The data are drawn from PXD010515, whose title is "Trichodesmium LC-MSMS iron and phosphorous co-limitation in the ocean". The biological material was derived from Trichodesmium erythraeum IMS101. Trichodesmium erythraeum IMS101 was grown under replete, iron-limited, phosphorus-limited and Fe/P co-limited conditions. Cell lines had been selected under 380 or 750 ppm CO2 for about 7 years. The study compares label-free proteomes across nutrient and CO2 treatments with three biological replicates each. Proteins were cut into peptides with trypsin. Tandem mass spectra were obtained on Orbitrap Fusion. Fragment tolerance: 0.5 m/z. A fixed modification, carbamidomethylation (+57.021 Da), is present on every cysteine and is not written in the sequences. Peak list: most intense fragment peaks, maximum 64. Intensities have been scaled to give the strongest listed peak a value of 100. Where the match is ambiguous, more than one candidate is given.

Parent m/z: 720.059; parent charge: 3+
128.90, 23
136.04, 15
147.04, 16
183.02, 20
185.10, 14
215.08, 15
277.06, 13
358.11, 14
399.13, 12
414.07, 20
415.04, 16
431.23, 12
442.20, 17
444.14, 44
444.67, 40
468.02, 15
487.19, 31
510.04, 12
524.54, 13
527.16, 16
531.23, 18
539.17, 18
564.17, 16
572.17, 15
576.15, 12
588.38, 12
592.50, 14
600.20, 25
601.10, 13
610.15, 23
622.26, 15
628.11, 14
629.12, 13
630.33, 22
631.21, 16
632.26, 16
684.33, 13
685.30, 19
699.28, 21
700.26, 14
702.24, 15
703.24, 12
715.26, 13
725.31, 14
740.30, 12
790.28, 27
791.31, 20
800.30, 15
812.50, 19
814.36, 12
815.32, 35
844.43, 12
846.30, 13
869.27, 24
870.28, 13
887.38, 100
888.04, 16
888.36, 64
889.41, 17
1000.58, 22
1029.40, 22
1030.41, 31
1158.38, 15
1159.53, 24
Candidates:
1. SKPIFELVDELPSDNITIK, probability 0.99
Modifications: none
Molecular formula: C98H160N22O32
Calculated mass: 2157.1569 Da
Cleavages seen: 9 of 18
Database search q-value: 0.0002
Protein match: Uncharacterized protein (Tery_1809, Q114K8)
Location: 2-20
Neutral mass: 2157.155 Da
Annotation:
128.90, 23 [unknown]
136.04, 15 [unknown]
147.04, 16 [y1]
183.02, 20 [unknown]
185.10, 14 [unknown]
215.08, 15 [unknown]
277.06, 13 [unknown]
358.11, 14 [unknown]
399.13, 12 [unknown]
414.07, 20 [unknown]
415.04, 16 [unknown]
431.23, 12 [unknown]
442.20, 17 [unknown]
444.14, 44 [y8^2+]
444.67, 40 [unknown]
468.02, 15 [unknown]
487.19, 31 [unknown]
510.04, 12 [unknown]
524.54, 13 [unknown]
527.16, 16 [unknown]
531.23, 18 [unknown]
539.17, 18 [unknown]
564.17, 16 [unknown]
572.17, 15 [unknown]
576.15, 12 [unknown]
588.38, 12 [y5]
592.50, 14 [unknown]
600.20, 25 [unknown]
601.10, 13 [unknown]
610.15, 23 [unknown]
622.26, 15 [unknown]
628.11, 14 [unknown]
629.12, 13 [unknown]
630.33, 22 [unknown]
631.21, 16 [unknown]
632.26, 16 [unknown]
684.33, 13 [unknown]
685.30, 19 [unknown]
699.28, 21 [unknown]
700.26, 14 [unknown]
702.24, 15 [b6]
703.24, 12 [y6]
715.26, 13 [unknown]
725.31, 14 [unknown]
740.30, 12 [unknown]
790.28, 27 [y7]
791.31, 20 [unknown]
800.30, 15 [unknown]
812.50, 19 [unknown]
814.36, 12 [unknown]
815.32, 35 [b7]
844.43, 12 [unknown]
846.30, 13 [unknown]
869.27, 24 [unknown]
870.28, 13 [unknown]
887.38, 100 [y8]
888.04, 16 [unknown]
888.36, 64 [unknown]
889.41, 17 [unknown]
1000.58, 22 [y9]
1029.40, 22 [b9]
1030.41, 31 [unknown]
1158.38, 15 [unknown]
1159.53, 24 [unknown]